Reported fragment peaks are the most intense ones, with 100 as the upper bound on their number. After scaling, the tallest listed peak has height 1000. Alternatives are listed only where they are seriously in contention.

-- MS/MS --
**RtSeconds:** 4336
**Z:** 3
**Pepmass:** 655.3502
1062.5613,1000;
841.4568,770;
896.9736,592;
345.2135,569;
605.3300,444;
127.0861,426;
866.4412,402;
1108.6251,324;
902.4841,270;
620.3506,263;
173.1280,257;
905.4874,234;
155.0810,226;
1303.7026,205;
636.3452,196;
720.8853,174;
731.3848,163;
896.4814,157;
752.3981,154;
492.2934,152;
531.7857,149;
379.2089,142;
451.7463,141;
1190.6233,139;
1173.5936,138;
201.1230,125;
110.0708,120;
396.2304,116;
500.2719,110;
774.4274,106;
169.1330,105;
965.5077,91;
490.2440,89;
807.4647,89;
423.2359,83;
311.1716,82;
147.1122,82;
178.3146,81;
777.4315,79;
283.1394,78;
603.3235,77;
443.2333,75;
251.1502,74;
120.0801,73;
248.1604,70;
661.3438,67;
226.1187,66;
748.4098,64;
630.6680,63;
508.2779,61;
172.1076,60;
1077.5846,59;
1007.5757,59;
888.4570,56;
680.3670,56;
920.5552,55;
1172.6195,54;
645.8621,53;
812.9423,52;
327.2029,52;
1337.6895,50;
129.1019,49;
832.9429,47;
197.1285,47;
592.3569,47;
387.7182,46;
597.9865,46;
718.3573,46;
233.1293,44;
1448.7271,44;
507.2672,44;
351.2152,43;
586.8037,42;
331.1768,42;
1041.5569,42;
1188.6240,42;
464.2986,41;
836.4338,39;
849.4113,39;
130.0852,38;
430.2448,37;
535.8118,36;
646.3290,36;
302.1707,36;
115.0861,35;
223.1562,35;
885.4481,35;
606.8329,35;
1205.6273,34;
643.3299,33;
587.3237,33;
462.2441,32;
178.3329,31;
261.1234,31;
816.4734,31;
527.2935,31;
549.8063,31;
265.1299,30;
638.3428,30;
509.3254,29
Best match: GPQGALHLQPVNFPYPTK (confidence 0.99)
Elemental formula: C92H138N24O24 | Mass error: -1.4 ppm | Bonds covered: 17 of 17 | Measured neutral mass: 1963.029 Da
Ions assigned:
  147.1122 y1
  248.1604 y2
  345.2135 y3
  508.2779 y4
  605.3300 y5
  752.3981 y6
  866.4412 y7
  965.5077 y8
  1062.5613 y9
  531.7857 y9^2+
  1190.6233 y10
  1303.7026 y11
  720.8853 y12^2+
  777.4315 y13^2+
  812.9423 y14^2+
  841.4568 y15^2+
  905.4874 y16^2+
  636.3452 y17^3+
  155.0810 b2
  283.1394 b3
  661.3438 b7
  331.1768 b7^2+
  774.4274 b8
  387.7182 b8^2+
  902.4841 b9
  451.7463 b9^2+
  500.2719 b10^2+
  549.8063 b11^2+
  606.8329 b12^2+
  680.3670 b13^2+
  129.1019 y1-H2O
  130.0852 y1-NH3
  327.2029 y3-H2O
  587.3237 y5-H2O
  849.4113 y7-NH3
  1172.6195 y10-H2O
  1173.5936 y10-NH3
  586.8037 y10-H2O^2+
  832.9429 y15-NH3^2+
  896.4814 y16-H2O^2+
  896.9736 y16-NH3^2+
  265.1299 b3-H2O
  643.3299 b7-H2O
  443.2333 b9-NH3^2+
  127.0861 a2
  169.1330 int PV-CO
  197.1285 int PV
  223.1562 int LH-CO
  226.1187 int PQ
  233.1293 int PY-CO
  251.1502 int LH
  261.1234 int PY
  311.1716 int PVN
  379.2089 int HLQ
  492.2934 int LHLQ
  718.3573 int PVNFPY
  110.0708 immonium H
  120.0801 immonium F

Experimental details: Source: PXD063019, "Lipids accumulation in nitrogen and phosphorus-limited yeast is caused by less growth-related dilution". The study's record names Yarrowia lipolytica and Rhodotorula toruloides. Conditions of this sample: strain: IFO0880; material: cells; method: label-free data-dependent acquisition, Orbitrap Fusion Lumos. Proteolysis: trypsin. Fragmentation technique: HCD.